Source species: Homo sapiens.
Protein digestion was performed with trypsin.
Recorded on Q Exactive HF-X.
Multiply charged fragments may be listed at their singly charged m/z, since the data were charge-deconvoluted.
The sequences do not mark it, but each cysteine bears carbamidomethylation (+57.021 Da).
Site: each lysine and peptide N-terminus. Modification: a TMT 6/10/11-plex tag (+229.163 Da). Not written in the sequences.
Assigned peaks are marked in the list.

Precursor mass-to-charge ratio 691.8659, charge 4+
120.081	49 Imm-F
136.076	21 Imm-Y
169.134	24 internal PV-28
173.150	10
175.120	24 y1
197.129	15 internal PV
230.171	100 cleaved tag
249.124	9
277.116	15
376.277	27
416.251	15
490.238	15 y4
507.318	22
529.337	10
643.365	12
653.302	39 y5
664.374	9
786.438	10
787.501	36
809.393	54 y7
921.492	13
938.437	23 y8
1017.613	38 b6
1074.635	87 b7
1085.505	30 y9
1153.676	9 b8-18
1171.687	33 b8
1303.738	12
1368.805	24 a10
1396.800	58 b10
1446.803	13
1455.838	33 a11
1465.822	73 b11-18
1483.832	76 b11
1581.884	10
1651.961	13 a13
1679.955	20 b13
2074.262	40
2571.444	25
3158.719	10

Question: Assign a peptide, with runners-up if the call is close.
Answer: GQSTGKGPPQSPVFEGVYNNSR
Confidence: confident
Could also be: none close